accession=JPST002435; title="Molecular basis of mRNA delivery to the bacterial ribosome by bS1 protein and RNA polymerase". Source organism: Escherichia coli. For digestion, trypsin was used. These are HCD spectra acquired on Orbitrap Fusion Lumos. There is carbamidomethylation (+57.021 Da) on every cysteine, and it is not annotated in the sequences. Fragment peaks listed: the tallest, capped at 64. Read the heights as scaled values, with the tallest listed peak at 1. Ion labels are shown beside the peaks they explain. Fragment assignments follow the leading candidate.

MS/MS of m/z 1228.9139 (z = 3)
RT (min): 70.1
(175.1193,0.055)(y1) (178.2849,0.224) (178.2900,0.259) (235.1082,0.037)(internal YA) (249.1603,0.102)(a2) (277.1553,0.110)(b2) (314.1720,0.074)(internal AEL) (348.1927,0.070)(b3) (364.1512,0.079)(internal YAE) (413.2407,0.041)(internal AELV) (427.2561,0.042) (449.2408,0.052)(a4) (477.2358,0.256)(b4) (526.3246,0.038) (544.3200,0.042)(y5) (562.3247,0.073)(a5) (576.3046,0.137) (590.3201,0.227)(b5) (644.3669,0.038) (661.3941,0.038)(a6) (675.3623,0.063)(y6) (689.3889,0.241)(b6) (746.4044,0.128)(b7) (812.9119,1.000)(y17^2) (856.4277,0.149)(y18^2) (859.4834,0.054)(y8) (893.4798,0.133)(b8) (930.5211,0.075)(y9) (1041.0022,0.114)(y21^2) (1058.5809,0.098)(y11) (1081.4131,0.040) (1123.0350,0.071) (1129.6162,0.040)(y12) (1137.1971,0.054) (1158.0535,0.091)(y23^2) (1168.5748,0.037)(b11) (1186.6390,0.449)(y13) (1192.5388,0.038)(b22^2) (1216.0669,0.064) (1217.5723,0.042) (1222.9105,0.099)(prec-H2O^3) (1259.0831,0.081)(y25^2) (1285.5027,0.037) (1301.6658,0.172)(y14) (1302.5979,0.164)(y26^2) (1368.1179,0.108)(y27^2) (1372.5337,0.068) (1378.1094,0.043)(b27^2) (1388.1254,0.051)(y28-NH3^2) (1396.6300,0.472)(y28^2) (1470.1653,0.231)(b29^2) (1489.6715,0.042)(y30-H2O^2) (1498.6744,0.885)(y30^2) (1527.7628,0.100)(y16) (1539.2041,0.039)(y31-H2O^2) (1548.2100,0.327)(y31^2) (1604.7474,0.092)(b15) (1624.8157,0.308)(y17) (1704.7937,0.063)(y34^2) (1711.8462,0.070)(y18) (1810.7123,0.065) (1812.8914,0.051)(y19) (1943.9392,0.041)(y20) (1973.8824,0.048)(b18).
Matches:
  IYAELVGFGMSSDAYHMTSPPEN[Deamidated]GAGAALAMANALR, probability 99%
Modified residues: deamidation on N23 | Calculated mass: 3683.7058 Da | Cleavages seen: 27 of 35 | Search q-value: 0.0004 | Protein: 3-oxoacyl-[acyl-carrier-protein] synthase 2 (fabF, P0AAI7) | Position in protein: 254-289 | Species: Escherichia coli | Order not shown by the fragments: I1-Y2, S12-D13, A14-Y15, P21-E22, G26-A27, A32-L35